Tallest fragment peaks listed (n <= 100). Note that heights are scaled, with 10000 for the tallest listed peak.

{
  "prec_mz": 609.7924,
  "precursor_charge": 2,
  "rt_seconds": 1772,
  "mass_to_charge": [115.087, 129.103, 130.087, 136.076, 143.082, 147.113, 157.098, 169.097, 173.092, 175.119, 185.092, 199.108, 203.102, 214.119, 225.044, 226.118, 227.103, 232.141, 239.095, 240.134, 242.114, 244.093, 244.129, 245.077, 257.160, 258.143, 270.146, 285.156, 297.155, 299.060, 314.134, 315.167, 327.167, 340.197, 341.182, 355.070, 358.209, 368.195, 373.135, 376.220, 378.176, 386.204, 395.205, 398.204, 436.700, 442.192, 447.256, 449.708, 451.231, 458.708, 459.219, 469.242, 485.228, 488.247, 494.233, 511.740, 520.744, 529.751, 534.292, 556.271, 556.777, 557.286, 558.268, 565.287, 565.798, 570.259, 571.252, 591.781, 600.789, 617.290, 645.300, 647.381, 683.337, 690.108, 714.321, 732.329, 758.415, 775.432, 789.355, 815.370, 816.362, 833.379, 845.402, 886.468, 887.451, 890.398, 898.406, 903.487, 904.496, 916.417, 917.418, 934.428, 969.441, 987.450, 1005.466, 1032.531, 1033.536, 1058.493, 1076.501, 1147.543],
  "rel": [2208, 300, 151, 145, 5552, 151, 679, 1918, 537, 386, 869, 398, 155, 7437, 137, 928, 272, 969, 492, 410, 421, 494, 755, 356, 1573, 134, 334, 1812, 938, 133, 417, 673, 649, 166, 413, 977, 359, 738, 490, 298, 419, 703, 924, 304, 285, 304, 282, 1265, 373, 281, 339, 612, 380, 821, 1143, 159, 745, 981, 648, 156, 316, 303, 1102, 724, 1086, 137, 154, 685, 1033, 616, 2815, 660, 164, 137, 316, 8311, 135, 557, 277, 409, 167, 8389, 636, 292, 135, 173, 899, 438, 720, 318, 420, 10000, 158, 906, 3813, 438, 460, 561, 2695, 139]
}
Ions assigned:
175.119: y1
232.141: y2
395.205: y3
558.268: y4
645.300: y5
732.329: y6
833.379: y7
934.428: y8
1005.466: y9
1076.501: y10
1147.543: y11
143.082: b2
214.119: b3
285.156: b4
386.204: b5
987.450: b10
378.176: y3-NH3
714.321: y6-H2O
815.370: y7-H2O
916.417: y8-H2O
458.708: y8-H2O 2+
494.233: y9-H2O 2+
1058.493: y10-H2O
529.751: y10-H2O 2+
368.195: b5-H2O
469.242: b6-H2O
556.271: b7-H2O
969.441: b10-H2O
115.087: a2
257.160: a4
358.209: a5
600.789: p-H2O 2+
173.092: int(AT)
185.092: int(TT-H2O)
203.102: int(TT)
226.118: int(AAT-H2O)
244.129: int(AAT)
315.167: int(AAAT)
136.076: imm Y
Assignment: AAAATTSSYYGR (high, 99%)
Mass error: +2.1 ppm; Explained intensity: 72%; Cleavages seen: 11 of 11; From protein: RNA-binding protein 4B (RBM4B, Q9BQ04); Protein positions: 290-301; Organism: Homo sapiens; Neutral mass: 1217.570 Da; Residues whose order the peaks leave open: none

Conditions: Organism: Homo sapiens. Fragmentation method: HCD.